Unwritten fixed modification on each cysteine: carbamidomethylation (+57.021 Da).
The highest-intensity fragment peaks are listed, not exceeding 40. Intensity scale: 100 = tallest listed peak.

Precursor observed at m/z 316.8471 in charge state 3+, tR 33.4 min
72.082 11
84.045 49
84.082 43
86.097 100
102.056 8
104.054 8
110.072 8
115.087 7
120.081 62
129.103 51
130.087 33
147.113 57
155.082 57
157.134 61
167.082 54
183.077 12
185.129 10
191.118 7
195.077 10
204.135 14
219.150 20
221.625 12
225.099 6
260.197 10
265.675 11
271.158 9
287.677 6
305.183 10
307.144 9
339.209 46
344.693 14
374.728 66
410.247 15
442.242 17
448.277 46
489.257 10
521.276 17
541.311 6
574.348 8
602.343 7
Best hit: EAAFRNIK
P(correct): 99%
PTMs: none; Calculated mass: 947.5189 Da; Precursor error: +0.6 ppm; Bond coverage: 6 of 7; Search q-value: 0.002; Observed mass: 947.519 Da; Order taken from the database: R5-N6
Ion assignments: 147.113 y1+; 260.197 y2+; 265.675 y4++; 339.209 y5++; 374.728 y6++; 410.247 y7++; 129.103 y1-H2O+; 130.087 y1-NH3+; 183.077 b2-H2O+; 102.056 a1+; 489.257 int. AFRN; 84.045 Imm-E-H2O; 84.082 Imm-K-NH3; 86.097 Imm-L/I; 120.081 Imm-F

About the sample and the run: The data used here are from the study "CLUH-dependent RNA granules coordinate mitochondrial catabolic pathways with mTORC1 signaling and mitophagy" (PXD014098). Species of origin: Mus musculus. Recorded for this sample: material: primary hepatocytes; genotype: liver-specific Cluh knockout. The sample was digested using trypsin. Note that the data were acquired on Q Exactive with HCD fragmentation.